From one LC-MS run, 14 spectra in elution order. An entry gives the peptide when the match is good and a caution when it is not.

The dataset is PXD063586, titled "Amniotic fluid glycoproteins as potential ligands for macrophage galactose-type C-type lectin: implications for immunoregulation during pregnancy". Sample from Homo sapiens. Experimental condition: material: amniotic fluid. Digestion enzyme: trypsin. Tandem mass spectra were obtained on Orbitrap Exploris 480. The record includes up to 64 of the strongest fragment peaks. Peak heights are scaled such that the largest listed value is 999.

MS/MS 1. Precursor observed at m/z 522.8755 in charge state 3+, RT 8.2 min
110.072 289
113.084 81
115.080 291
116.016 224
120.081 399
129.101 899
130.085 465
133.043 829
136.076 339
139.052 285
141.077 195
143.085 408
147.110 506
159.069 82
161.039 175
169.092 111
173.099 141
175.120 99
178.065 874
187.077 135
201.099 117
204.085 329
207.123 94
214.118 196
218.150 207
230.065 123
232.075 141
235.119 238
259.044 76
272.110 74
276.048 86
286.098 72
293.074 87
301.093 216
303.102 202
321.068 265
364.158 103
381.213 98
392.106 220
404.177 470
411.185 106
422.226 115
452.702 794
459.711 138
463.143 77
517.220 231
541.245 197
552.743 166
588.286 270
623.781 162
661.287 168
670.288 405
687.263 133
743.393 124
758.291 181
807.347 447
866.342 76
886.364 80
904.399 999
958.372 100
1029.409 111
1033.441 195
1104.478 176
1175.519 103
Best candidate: unknown

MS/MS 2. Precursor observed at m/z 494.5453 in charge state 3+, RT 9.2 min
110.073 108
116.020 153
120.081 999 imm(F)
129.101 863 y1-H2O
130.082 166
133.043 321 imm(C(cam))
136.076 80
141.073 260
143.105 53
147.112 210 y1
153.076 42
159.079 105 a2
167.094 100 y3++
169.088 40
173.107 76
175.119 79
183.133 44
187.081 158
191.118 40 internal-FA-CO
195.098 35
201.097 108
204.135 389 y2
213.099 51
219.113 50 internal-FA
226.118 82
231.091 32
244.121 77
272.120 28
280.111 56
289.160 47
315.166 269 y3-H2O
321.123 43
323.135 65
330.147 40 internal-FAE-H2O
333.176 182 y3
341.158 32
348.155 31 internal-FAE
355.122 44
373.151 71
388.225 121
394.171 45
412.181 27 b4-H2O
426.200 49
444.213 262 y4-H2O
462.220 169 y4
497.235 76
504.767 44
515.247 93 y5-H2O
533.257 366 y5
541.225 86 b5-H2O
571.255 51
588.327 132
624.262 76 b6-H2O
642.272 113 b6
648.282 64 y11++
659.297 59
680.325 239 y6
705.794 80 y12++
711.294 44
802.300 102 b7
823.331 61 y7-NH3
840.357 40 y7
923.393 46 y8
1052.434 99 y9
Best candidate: ADDKET[Dehydrated]C[Carbamidomethyl]FAEEGK (35%); ADD[Dehydrated]KETC[Carbamidomethyl]FAEEGK (35%); ADDKE[Dehydrated]TC[Carbamidomethyl]FAEEGK (15%)
Positional isomers that this scan does not fully resolve.
Source protein: Albumin (ALB, P02768)

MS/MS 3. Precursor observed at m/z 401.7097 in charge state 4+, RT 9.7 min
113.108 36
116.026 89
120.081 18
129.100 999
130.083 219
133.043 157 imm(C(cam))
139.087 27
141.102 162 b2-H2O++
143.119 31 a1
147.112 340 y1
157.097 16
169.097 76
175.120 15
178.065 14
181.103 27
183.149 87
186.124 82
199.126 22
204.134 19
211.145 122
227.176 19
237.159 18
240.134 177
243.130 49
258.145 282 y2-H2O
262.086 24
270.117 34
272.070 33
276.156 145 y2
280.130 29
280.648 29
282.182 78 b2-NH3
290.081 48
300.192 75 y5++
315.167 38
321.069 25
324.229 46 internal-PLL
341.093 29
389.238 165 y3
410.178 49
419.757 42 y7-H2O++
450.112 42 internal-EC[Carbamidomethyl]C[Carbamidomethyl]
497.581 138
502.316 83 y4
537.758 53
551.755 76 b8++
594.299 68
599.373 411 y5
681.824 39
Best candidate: [Carbamidomethyl]-LKEC[Carbamidomethyl]C[Carbamidomethyl]EKPLLEK (30%); LKEC[Carbamidomethyl]C[Carbamidomethyl]EK[Carbamidomethyl]PLLEK (20%); LK[Carbamidomethyl]EC[Carbamidomethyl]C[Carbamidomethyl]EKPLLEK (10%); LKEC[Carbamidomethyl]C[Carbamidomethyl]E[Carbamidomethyl]KPLLEK (5%)
Positional isomers that this scan does not fully resolve.

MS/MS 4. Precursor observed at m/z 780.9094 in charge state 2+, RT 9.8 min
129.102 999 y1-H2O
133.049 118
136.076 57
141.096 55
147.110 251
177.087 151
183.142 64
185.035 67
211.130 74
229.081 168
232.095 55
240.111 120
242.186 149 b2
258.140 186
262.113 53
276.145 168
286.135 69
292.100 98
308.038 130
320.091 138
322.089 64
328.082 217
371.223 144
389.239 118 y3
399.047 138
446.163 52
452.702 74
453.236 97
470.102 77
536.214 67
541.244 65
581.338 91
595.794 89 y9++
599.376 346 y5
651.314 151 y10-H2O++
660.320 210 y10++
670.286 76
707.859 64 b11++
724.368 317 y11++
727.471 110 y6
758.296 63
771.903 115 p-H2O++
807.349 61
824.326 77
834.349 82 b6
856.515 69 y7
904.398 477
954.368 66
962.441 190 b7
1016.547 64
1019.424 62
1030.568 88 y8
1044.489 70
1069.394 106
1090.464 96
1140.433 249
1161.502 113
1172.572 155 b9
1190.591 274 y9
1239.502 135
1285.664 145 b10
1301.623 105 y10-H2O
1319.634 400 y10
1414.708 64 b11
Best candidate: LKEC[Carbamidomethyl]C[Propionamide]EKPLLEK (90%)
Calculated monoisotopic mass: 1559.8051 Da | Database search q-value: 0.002 | Source protein: Albumin (ALB, P02768) | Stretches of unproven order: P8-L9

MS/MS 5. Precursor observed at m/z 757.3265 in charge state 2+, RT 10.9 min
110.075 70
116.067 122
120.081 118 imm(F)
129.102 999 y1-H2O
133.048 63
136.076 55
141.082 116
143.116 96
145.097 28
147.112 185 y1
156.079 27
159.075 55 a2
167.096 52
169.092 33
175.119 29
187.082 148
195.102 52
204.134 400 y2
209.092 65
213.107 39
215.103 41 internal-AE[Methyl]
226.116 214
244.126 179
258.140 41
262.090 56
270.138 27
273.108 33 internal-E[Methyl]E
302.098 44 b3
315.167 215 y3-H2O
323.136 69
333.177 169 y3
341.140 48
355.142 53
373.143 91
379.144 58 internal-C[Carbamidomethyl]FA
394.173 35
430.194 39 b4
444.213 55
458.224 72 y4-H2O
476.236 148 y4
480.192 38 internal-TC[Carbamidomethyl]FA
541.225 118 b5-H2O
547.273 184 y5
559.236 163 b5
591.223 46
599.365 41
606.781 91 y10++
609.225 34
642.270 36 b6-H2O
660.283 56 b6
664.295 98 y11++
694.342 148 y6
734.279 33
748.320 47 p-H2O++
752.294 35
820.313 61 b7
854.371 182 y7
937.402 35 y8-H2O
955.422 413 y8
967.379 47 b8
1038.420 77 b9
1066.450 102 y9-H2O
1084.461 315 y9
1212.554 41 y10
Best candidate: ADDKETC[Carbamidomethyl]FAE[Methyl]EGK (90%)
Calculated monoisotopic mass: 1512.6402 Da | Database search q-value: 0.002 | Source protein: Albumin (ALB, P02768) | Stretches of unproven order: A1-D2

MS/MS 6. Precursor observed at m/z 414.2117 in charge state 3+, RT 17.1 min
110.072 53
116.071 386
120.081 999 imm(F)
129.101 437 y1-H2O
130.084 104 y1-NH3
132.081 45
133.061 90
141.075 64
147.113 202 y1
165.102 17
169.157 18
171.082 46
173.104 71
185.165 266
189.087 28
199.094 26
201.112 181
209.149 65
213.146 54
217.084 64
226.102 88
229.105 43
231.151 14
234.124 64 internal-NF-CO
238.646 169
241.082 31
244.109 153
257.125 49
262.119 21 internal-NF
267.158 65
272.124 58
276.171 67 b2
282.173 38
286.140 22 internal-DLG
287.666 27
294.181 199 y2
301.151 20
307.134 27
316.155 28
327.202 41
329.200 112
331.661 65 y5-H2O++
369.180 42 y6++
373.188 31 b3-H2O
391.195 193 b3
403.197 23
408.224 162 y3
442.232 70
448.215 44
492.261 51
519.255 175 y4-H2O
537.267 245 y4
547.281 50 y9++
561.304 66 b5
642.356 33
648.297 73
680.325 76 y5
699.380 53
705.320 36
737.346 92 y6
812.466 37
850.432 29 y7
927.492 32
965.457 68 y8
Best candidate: FKDLGE[Methyl]ENFK (90%)
Calculated monoisotopic mass: 1239.6136 Da | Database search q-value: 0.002 | Source protein: Albumin (ALB, P02768) | Stretches of unproven order: none

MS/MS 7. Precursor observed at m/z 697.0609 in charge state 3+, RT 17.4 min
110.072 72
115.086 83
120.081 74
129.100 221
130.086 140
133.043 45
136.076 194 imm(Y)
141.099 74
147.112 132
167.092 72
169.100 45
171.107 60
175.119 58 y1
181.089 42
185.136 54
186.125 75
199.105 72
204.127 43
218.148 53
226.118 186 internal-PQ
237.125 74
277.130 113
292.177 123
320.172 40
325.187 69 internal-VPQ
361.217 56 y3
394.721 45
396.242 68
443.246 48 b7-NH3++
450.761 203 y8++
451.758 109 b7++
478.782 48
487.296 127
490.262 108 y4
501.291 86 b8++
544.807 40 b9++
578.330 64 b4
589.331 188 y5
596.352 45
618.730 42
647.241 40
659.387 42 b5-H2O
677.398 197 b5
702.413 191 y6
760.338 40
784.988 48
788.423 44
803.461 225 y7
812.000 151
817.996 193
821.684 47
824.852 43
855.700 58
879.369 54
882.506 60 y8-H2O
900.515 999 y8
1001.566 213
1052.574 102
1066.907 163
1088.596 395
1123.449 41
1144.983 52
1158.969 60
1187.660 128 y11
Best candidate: [Carbamidomethyl]-YTKKVPQVSTPTLVEVSR (50%); YTK[Carbamidomethyl]KVPQVSTPTLVEVSR (10%); YTKK[Carbamidomethyl]VPQVSTPTLVEVSR (10%)
Positional isomers that this scan does not fully resolve.

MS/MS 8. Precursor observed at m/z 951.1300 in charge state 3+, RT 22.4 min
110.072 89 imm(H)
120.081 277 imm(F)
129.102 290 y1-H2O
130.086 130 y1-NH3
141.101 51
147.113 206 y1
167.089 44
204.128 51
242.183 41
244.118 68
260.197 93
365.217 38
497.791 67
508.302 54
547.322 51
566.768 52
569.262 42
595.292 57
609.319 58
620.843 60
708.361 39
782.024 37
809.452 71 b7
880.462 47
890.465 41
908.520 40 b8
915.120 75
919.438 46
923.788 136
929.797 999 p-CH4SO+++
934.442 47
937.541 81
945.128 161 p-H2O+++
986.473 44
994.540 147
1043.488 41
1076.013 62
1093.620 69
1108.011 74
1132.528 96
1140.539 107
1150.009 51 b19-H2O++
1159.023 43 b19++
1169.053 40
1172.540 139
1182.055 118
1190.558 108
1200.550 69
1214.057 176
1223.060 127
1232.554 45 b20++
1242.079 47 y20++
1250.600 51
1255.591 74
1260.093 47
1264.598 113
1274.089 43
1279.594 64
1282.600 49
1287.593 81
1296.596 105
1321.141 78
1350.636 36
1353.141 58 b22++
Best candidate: LVRPEVDVM[Oxidation]C[Carbamidomethyl]TAFH[Carbamidomethyl]DNEETFLKK (20%); LVRPEVDVM[Oxidation]C[Carbamidomethyl]TAFHDNE[Carbamidomethyl]ETFLKK (5%); LVRPEVDVM[Oxidation]C[Carbamidomethyl]TAFHDNEE[Carbamidomethyl]TFLKK (5%)
Positional isomers that this scan does not fully resolve.

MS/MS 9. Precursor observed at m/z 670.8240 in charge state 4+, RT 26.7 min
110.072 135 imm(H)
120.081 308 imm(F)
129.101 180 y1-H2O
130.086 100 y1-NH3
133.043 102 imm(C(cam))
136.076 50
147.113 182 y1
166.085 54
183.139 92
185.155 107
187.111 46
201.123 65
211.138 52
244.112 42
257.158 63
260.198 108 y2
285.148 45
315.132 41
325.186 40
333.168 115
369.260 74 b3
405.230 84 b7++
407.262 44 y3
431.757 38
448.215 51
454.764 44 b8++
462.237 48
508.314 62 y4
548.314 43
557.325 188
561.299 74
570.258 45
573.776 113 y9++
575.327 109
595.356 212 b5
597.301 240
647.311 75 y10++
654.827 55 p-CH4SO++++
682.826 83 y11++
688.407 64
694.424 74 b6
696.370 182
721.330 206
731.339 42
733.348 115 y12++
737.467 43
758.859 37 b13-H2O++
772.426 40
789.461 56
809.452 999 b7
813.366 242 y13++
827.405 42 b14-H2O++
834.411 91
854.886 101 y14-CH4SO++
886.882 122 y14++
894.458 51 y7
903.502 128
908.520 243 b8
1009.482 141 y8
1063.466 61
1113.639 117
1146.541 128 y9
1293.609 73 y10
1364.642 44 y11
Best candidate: LVRPEVDVM[Oxidation]C[Carbamidomethyl]TAFHDNE[Methyl]ETFLK (45%); LVRPEVDVM[Oxidation]C[Carbamidomethyl]TAFHDNEE[Methyl]TFLK (45%)
Positional isomers that this scan does not fully resolve.
Source protein: Albumin (ALB, P02768)

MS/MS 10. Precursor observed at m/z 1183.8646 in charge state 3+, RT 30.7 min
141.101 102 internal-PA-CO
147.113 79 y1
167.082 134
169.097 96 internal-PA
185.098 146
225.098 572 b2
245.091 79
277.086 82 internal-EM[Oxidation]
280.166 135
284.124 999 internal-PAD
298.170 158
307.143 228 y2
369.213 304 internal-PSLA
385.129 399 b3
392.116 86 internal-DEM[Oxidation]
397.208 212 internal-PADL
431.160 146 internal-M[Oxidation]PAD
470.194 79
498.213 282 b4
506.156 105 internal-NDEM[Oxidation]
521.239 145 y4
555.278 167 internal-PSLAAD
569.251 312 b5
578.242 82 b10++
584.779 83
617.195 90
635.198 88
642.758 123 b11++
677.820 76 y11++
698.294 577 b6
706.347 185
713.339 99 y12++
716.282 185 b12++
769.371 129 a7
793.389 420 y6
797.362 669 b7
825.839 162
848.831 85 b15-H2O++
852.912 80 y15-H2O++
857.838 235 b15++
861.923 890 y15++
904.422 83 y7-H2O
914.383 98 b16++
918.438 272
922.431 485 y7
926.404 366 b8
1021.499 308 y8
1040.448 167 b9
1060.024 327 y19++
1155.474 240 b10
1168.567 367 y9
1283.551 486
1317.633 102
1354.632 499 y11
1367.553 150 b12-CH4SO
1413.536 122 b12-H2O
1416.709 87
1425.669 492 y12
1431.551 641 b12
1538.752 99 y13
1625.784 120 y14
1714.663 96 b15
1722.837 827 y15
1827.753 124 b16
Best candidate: SHC[Carbamidomethyl]IAEVENDEM[Oxidation]PADLPSLAADFVESK[Carbamidomethyl]DVC[Carbamidomethyl]K (75%)

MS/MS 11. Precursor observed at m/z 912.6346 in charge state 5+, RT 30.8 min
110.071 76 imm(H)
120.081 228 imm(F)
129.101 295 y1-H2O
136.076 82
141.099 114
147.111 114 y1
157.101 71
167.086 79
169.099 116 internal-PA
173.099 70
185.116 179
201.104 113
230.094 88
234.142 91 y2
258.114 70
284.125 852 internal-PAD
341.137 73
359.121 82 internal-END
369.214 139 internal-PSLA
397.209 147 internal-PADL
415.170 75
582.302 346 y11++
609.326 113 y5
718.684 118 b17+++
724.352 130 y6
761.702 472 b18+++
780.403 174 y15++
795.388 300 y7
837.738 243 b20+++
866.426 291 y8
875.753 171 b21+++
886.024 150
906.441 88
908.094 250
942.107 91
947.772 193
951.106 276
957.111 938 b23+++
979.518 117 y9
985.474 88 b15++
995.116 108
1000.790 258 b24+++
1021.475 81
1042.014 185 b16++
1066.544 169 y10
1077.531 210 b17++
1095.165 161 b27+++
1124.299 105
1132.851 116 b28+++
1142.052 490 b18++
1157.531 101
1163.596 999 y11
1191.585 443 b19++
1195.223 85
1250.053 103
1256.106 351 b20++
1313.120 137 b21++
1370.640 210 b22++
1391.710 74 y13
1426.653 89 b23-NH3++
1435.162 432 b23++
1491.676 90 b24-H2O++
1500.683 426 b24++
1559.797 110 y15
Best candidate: LKEC[Carbamidomethyl]C[Carbamidomethyl]EKPLLEKSH[Carbamidomethyl]C[Carbamidomethyl]IAEVENDEMPADLPSLAADFVESK (15%); LKEC[Carbamidomethyl]C[Carbamidomethyl]EKPLLEK[Carbamidomethyl]SHC[Carbamidomethyl]IAEVENDEMPADLPSLAADFVESK (15%); LK[Carbamidomethyl]EC[Carbamidomethyl]C[Carbamidomethyl]EKPLLEKSHC[Carbamidomethyl]IAEVENDEMPADLPSLAADFVESK (15%); LKEC[Carbamidomethyl]C[Carbamidomethyl]EK[Carbamidomethyl]PLLEKSHC[Carbamidomethyl]IAEVENDEMPADLPSLAADFVESK (15%)
Positional isomers that this scan does not fully resolve.

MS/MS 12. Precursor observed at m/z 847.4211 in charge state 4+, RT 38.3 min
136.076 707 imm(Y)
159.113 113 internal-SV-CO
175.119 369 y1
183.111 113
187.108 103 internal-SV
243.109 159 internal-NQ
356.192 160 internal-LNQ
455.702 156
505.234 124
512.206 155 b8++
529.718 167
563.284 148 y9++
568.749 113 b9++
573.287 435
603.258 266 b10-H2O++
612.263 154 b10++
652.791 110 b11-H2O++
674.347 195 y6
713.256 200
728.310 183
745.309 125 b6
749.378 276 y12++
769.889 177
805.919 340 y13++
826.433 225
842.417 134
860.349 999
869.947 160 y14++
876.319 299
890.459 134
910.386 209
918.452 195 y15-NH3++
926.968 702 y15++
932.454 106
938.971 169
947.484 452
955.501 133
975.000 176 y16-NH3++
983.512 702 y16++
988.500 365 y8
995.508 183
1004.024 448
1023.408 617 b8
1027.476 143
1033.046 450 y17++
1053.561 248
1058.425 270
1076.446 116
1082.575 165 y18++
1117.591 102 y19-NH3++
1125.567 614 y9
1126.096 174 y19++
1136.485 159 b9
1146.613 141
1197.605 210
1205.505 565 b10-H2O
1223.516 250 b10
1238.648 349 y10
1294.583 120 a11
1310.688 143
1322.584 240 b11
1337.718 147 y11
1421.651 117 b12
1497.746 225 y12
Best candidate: RMPC[Carbamidomethyl]AEDYLSVVLNQLC[Carbamidomethyl]VLHEK[Carbamidomethyl]TPVSDR (55%); RMPC[Carbamidomethyl]AEDYLSVVLNQLC[Carbamidomethyl]VLHE[Carbamidomethyl]KTPVSDR (15%)
Positional isomers that this scan does not fully resolve.

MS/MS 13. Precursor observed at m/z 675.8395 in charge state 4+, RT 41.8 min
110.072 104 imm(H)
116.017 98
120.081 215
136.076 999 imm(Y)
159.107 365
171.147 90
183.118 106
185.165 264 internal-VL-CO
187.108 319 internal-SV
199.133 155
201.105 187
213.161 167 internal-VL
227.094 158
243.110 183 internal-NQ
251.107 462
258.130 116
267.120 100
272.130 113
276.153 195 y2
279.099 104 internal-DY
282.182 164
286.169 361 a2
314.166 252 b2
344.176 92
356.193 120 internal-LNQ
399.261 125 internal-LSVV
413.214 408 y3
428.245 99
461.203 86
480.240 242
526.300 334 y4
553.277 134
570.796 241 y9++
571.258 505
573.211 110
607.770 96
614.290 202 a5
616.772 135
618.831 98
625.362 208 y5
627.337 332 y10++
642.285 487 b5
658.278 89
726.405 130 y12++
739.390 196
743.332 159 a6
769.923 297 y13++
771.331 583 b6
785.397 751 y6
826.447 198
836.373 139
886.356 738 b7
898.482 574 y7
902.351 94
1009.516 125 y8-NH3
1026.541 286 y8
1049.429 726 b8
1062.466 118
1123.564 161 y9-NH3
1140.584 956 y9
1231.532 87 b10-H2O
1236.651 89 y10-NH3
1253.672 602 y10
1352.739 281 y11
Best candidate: [Delta:H(2)C(2)]-RMPC[Carbamidomethyl]AEDYLSVVLNQLC[Carbamidomethyl]VLHEK (80%)

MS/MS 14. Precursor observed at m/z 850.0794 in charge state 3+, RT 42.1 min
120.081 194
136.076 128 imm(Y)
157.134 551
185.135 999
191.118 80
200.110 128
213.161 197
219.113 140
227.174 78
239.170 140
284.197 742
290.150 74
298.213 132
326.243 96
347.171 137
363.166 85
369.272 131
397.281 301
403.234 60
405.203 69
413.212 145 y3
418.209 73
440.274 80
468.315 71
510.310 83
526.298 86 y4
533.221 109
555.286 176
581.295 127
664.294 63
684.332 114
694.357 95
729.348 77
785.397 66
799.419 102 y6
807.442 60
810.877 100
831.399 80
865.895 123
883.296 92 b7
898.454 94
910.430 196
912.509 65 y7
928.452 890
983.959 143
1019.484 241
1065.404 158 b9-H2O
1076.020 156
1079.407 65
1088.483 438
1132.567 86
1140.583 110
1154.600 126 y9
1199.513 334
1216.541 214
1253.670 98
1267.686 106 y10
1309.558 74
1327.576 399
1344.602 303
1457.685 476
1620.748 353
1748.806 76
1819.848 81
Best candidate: M[Oxidation]PC[Carbamidomethyl]AEDYLSVVLNQLC[Propionamide]VLHEK (35%)